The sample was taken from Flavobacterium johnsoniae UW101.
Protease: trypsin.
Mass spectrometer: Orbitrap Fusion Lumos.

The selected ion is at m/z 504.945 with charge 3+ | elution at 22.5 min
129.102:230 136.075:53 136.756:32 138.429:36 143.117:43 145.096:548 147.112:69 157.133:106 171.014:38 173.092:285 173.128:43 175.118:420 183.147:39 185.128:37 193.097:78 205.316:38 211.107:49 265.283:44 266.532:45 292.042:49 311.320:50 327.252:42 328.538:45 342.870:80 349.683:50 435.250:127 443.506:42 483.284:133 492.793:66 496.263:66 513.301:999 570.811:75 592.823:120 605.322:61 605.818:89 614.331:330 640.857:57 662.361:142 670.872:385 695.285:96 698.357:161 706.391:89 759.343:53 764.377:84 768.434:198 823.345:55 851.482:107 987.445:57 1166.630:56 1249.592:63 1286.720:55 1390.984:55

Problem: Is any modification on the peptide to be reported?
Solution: None.

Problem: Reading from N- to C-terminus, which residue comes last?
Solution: Arginine, R.

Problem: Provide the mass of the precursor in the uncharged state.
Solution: 1511.813 Da, the result of (m/z minus 1.00728) times 3.

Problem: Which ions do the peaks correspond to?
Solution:
m/z 513.301: y8^2
m/z 145.096: a2
m/z 175.118: y1
m/z 670.872: y11^2
m/z 614.331: y10^2
m/z 173.092: b2
m/z 662.361: y11-17^2
m/z 157.133: internal AL-28
m/z 706.391: y12^2
m/z 605.818: y10-17^2
m/z 570.811: y9^2
m/z 605.322: y10-18^2
m/z 185.128: internal AL

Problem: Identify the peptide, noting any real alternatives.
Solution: TALSDPAIRQERR
Certainty: very strong

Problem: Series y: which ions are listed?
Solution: y1, y8, y9, y10, y11 and y12.